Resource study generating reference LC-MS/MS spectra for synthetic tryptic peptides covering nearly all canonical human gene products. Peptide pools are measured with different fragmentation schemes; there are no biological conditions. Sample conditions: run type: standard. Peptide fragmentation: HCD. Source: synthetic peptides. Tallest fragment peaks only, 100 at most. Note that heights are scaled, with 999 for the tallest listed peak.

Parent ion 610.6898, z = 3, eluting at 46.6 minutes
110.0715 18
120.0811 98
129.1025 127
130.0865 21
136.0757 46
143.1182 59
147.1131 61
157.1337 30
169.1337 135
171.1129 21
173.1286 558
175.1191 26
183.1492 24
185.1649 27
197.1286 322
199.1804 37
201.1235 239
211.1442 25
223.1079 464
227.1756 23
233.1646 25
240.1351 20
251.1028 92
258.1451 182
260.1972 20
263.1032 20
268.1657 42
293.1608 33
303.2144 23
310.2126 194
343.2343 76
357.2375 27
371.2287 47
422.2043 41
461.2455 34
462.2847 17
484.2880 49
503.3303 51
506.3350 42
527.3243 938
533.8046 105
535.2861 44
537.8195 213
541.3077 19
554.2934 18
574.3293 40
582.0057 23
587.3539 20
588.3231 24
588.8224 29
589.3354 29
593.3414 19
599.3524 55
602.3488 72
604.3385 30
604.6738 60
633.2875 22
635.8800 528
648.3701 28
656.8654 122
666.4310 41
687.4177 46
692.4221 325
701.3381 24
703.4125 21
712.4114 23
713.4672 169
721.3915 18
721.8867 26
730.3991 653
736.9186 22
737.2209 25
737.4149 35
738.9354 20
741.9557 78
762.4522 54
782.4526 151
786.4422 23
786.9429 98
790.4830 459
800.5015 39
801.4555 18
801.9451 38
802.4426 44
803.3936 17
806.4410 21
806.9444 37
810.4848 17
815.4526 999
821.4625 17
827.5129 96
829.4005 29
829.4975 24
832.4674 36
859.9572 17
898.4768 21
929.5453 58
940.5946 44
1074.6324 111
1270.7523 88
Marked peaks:
120.0811 → imm. F
129.1025 → y1-H2O
130.0865 → y1-NH3
136.0757 → imm. Y
147.1131 → y1
223.1079 → a2
251.1028 → b2
258.1451 → y2-NH3
310.2126 → internal PVI
371.2287 → y3-NH3
506.3350 → internal PVIPV
527.3243 → y15³⁺
537.8195 → y10²⁺
587.3539 → y11²⁺
635.8800 → y12²⁺
692.4221 → y13²⁺
741.9557 → y14²⁺
762.4522 → y7
790.4830 → y15²⁺
1074.6324 → y10
1270.7523 → y12
Matches:
#1 SYPVIPVPSKGFGLLQK, probability 99%
Molecular formula: C88H140N20O22 | Monoisotopic mass: 1829.0451 Da | Share of listed intensity explained: 42% | Neutral mass: 1829.048 Da | Residues the ladder does not order: S1-Y2, P8-K10, G11-Q16